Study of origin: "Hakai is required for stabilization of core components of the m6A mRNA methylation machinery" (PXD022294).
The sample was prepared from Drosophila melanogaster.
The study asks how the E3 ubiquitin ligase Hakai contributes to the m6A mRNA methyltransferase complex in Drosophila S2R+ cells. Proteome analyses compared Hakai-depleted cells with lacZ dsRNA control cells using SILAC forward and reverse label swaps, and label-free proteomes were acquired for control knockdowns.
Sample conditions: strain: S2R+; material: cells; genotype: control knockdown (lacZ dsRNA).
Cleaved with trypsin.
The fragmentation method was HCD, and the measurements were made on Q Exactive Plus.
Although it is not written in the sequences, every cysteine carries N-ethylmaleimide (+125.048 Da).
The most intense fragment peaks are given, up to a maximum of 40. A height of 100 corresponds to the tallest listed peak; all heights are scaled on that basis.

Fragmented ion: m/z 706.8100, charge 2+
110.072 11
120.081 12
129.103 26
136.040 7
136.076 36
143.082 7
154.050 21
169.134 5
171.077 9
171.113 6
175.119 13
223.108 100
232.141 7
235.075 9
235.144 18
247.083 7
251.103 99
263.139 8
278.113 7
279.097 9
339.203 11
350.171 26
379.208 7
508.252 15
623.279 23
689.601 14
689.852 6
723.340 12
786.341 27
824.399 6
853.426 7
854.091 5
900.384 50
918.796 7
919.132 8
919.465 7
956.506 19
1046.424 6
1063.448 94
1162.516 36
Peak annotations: a2+ = 223.108, b2+ = 251.103, y8+ = 1063.448, y7+ = 900.384, imm. Y = 136.076, y9+ = 1162.516, y6+ = 786.341, b3+ = 350.171, y5+ = 623.279, YV-CO internal = 235.144, y4+ = 508.252, y1+ = 175.119, imm. F = 120.081, YD internal = 279.097, YV internal = 263.139, y2+ = 232.141, YN internal = 278.113, y3+ = 379.208, y8-NH3+ = 1046.424
Top candidate: SYVYNYDEFGR
Posterior probability: 0.99
Lower-ranked matches: none found
PTMs: none | Formula: C65H85N15O21 | Matched intensity: 74% | Bond coverage: 9 of 10 | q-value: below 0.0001 | Protein: Teneurin-m (Ten-m, O61307) | Protein positions: 1631-1641 | Protein's organism: Drosophila melanogaster | Neutral mass: 1411.605 Da